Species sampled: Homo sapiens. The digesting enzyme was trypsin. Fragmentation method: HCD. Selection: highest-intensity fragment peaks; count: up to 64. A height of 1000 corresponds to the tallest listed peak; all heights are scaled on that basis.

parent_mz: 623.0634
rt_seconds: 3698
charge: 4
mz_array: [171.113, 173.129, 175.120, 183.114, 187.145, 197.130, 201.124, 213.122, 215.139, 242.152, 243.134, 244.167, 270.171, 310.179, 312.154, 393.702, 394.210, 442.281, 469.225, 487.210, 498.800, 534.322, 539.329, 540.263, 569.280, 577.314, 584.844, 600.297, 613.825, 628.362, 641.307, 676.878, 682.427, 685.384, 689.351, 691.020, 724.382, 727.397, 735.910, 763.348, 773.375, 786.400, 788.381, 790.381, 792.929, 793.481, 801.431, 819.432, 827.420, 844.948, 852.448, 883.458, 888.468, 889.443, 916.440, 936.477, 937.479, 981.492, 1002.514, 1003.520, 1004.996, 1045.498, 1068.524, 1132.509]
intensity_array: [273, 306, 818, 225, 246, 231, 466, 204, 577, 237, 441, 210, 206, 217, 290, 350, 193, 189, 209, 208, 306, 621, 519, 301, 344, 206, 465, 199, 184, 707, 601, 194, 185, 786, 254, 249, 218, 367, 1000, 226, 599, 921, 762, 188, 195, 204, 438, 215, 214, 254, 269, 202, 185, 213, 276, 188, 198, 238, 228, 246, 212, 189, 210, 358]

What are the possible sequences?
LEEDINSSMTNSTAASRPPVTLR
How sure: 0.99
Could also be: none

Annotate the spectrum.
{"175.120": "y1", "682.427": "y6", "498.800": "y9(2+)", "534.322": "y10(2+)", "584.844": "y11(2+)", "628.362": "y12(2+)", "685.384": "y13(2+)", "735.910": "y14(2+)", "801.431": "y15(2+)", "844.948": "y16(2+)", "888.468": "y17(2+)", "243.134": "b2", "487.210": "b4", "600.297": "b5", "676.878": "y13-17(2+)", "727.397": "y14-17(2+)", "936.477": "y18-18(2+)", "215.139": "a2"}

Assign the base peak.
m/z 735.910, ion y14(2+), the last 14 residues (TNSTAASRPPVTLR), charge 2+.

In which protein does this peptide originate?
Poly(rC)-binding protein 1 (PCBP1, Q15365), residues 79 to 101.

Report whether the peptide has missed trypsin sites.
The peptide contains none.